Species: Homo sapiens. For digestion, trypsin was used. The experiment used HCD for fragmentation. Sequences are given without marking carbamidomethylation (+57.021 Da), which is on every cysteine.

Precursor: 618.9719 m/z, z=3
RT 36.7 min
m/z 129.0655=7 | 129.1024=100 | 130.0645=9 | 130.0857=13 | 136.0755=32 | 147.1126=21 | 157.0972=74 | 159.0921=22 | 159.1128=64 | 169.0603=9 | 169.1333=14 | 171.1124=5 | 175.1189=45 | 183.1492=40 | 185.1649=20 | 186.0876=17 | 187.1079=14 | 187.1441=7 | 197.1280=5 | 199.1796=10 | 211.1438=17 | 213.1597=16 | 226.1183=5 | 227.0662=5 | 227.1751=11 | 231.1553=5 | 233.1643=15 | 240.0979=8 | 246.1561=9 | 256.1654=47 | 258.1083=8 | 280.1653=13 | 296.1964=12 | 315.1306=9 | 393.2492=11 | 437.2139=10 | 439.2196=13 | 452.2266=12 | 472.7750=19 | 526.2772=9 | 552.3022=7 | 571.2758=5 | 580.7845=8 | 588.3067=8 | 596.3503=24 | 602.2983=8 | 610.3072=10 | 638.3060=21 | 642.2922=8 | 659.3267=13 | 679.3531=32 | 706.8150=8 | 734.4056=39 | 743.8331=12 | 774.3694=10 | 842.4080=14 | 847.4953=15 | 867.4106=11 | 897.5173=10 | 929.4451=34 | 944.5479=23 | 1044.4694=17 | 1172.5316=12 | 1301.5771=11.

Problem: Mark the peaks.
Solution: 175.12 (y1 +R), 437.21 (y3 +FD), 679.35 (y6 +GGK), 842.41 (y7 +Y), 929.45 (y8 +S), 1044.47 (y9 +D), 1172.53 (y10 +Q), 1301.58 (y11 +E), 743.83 (y13^2 +GQ), 157.10 (b1 +(carb)-I), 256.17 (b2 +V), 642.29 (y11-H2O^2), 706.82 (y12-NH3^2), 774.37 (b14-H2O^2), 129.10 (a1), 171.11 (int(LG)), 185.16 (int(VL-CO)), 186.09 (int(GQ)), 213.16 (int(VL)), 240.10 (int(QE-H2O)), 258.11 (int(QE)), 315.13 (int(GQE)), 136.08 (imm Y)

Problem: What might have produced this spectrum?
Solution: (carb)-IVLGQEQDSYGGKFDR (99%)

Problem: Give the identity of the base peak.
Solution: At m/z 129.1024 the ion is a1, which denotes the first residue (I), charge 1+, minus CO.